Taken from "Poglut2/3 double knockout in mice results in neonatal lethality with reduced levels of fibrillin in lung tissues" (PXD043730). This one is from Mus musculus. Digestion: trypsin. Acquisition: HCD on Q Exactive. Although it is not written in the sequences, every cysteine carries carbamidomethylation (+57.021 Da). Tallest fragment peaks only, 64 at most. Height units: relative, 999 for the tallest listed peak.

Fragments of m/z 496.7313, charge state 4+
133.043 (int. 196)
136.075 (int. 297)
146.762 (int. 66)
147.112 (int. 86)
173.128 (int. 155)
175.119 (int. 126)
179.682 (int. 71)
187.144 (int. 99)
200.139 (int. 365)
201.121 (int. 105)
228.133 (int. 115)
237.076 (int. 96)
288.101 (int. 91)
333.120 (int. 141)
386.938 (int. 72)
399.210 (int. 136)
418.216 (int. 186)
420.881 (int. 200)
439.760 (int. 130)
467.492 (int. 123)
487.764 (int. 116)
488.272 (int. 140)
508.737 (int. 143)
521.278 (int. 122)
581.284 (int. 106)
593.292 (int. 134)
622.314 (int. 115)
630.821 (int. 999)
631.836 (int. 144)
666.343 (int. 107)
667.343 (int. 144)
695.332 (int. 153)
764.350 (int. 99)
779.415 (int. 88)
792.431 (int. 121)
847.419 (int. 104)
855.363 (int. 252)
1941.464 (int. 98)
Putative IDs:
1. RFNYGGCLGNANNFHSR - 0.90
Theoretical neutral mass: 1982.8918 Da
Share of listed intensity explained: 26%
Bond coverage: 7 of 16
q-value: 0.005
Source protein: Tissue factor pathway inhibitor 2 (Tfpi2, O35536)
Location: 63-79
Peak identities: 175.119 y1, 399.210 y3, 508.737 y9++, 418.216 b3, 581.284 b4, 695.332 b6, 855.363 b7, 133.043 immonium C(cam), 136.075 immonium Y